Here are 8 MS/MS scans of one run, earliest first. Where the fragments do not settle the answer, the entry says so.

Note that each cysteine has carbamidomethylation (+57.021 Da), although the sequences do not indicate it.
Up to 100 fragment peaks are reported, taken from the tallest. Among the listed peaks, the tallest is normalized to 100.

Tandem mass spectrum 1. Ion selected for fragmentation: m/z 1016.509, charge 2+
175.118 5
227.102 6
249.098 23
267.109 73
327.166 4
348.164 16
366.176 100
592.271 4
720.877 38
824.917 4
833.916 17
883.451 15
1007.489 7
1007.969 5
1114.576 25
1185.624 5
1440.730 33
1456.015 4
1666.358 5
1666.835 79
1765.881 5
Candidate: EHVPEPGTAPLAGNSIATDR - 90%
Theoretical neutral mass: 2031.0021 Da | Explained intensity: 97% | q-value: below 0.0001 | Neutral mass: 2031.003 Da | Residues whose order the peaks leave open: E1-H2, P4-E5, P6-T8, P10-D19
Peak labels: 366.176 (b3), 1666.835 (y17), 267.109 (b2), 720.877 (y15++), 1440.730 (y15), 1114.576 (y11), 249.098 (b2-H2O), 833.916 (y17++), 348.164 (b3-H2O), 883.451 (y18++), 1007.489 (prec-H2O++), 227.102 (int. PE), 175.118 (y1), 1185.624 (y12), 1765.881 (y18), 592.271 (b5), 824.917 (y17-H2O++), 327.166 (int. PGTA)

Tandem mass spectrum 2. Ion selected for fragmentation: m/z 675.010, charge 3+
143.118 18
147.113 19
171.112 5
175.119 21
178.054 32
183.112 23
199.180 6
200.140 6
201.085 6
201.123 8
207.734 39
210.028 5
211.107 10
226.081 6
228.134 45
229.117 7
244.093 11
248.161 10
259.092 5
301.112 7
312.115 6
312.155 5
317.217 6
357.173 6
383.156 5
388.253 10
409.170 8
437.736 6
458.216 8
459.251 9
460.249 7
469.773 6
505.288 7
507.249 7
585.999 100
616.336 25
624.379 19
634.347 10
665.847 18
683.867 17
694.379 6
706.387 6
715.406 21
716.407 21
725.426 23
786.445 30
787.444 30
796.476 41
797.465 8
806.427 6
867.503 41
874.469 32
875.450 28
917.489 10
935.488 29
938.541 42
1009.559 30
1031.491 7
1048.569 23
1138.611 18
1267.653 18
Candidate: LNENGEVEEAAAATHVAGLK - 99%
Theoretical neutral mass: 2022.0018 Da | Explained intensity: 37% | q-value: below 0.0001 | Neutral mass: 2022.008 Da | Residues whose order the peaks leave open: L1-N2, N4-E6, H15-V16, G18-L19
Peak labels: 228.134 (b2), 938.541 (y10), 867.503 (y9), 796.476 (y8), 1009.559 (y11), 725.426 (y7), 147.113 (y1), 624.379 (y6), 1267.653 (y13), 1138.611 (y12), 683.867 (y14++), 211.107 (b2-NH3), 388.253 (y4), 634.347 (y13++), 301.112 (int. ENG), 505.288 (y11++), 317.217 (y3), 469.773 (y10++), 357.173 (b3), 200.140 (a2)

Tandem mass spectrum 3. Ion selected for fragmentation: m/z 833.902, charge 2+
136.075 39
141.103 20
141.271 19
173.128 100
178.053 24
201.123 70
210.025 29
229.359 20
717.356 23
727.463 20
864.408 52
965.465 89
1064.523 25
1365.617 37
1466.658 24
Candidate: TVTGEDVTFEELGGGR - 90%
Theoretical neutral mass: 1665.7846 Da | Explained intensity: 71% | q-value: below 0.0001 | Neutral mass: 1665.789 Da | Residues whose order the peaks leave open: T1-V2, G4-D6, E10-R16
Peak labels: 173.128 (a2), 965.465 (y9), 201.123 (b2), 864.408 (y8), 1365.617 (y13), 1064.523 (y10), 1466.658 (y14), 717.356 (y7)

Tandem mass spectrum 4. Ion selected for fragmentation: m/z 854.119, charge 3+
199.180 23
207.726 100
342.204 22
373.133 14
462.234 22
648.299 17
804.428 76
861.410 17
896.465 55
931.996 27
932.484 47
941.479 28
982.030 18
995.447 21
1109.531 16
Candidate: LLDAADVAPAVNQVELHPYLQQR - 60%
Neutral mass: 2559.335 Da
Peak labels: 804.428 (y6), 896.465 (y15++), 941.479 (y7), 931.996 (y16++), 199.180 (a2), 342.204 (b3), 373.133 (int. DAAD)

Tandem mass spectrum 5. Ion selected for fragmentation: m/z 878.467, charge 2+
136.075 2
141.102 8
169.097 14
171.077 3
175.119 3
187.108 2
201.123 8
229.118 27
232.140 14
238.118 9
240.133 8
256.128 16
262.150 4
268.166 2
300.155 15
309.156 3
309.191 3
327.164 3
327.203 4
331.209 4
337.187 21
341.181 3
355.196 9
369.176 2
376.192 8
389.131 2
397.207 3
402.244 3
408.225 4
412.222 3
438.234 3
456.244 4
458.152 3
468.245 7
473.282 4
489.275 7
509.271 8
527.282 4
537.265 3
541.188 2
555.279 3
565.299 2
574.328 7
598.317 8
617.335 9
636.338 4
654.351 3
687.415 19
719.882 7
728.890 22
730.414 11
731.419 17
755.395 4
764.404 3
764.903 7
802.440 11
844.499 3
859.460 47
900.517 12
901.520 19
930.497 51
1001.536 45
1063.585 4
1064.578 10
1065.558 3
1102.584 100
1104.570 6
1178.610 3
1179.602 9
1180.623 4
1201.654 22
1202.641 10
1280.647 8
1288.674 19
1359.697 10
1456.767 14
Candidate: VEAPASVTAAGDLTAAVGR - 99%
Theoretical neutral mass: 1754.9163 Da | Explained intensity: 69% | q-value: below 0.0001 | Neutral mass: 1754.919 Da | Residues whose order the peaks leave open: V1-E2
Peak labels: 1102.584 (y12), 930.497 (y10), 859.460 (y9), 1001.536 (y11), 229.118 (b2), 1201.654 (y13), 728.890 (y16++), 687.415 (y7), 1288.674 (y14), 256.128 (int. PAS), 300.155 (b3), 169.097 (int. AP), 232.140 (y2), 1456.767 (y16), 802.440 (y8), 355.196 (int. PASV), 238.118 (int. PAS-H2O), 141.102 (int. AP-CO), 240.133 (int. APA), 201.123 (a2), 574.328 (y6), 468.245 (b5), 719.882 (y16-H2O++), 527.282 (a6), 331.209 (y3), 456.244 (int. PASVT), 473.282 (y5), 636.338 (b7-H2O), 755.395 (b8), 175.119 (y1), 555.279 (b6), 397.207 (b4), 537.265 (b6-H2O), 764.404 (y17++), 654.351 (b7), 327.164 (int. APAS), 402.244 (y4), 187.108 (int. SV), 369.176 (int. EAPA)

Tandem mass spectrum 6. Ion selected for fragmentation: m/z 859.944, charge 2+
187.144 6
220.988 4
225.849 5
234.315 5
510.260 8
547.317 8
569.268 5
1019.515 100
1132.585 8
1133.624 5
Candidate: TLEGWLPPYDATVTR - 60%
Neutral mass: 1717.873 Da
Peak labels: 1019.515 (y9), 510.260 (y9++), 1132.585 (y10), 547.317 (y5), 187.144 (a2), 569.268 (b5-H2O)

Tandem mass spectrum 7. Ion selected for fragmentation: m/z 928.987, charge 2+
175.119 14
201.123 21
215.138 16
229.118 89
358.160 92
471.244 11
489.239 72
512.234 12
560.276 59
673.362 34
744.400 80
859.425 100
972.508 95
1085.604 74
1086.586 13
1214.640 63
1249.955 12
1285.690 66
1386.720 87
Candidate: VEEITAELLDALAGQER - 99%
Theoretical neutral mass: 1855.9527 Da | Explained intensity: 90% | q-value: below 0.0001 | Neutral mass: 1855.959 Da | Residues whose order the peaks leave open: V1-E2, T5-A6, G14-E16
Peak labels: 859.425 (y8), 972.508 (y9), 358.160 (b3), 229.118 (b2), 1386.720 (y13), 744.400 (y7), 1085.604 (y10), 489.239 (y4), 1214.640 (y11), 560.276 (y5), 673.362 (y6), 201.123 (a2), 215.138 (int. IT), 175.119 (y1), 471.244 (b4)

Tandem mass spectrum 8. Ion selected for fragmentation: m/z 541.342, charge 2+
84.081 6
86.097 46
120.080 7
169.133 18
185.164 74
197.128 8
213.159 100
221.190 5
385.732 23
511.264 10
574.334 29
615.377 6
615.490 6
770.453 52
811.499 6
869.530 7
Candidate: VLVPVWQLK - 90%
Theoretical neutral mass: 1080.6696 Da | Explained intensity: 92% | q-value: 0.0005 | Neutral mass: 1080.669 Da | Residues whose order the peaks leave open: V1-L2, P4-V5, W6-K9
Peak labels: 213.159 (b2), 185.164 (a2), 770.453 (y6), 86.097 (Imm-L/I), 574.334 (y4), 385.732 (y6++), 169.133 (int. VP-CO), 511.264 (int. PVWQ), 197.128 (int. VP), 869.530 (y7), 84.081 (Imm-K-NH3)

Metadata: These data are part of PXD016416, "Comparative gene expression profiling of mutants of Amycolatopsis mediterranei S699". Species: Amycolatopsis mediterranei S699. Sample conditions: material: cells. Cleavage enzyme: trypsin. Instrument used: Q Exactive.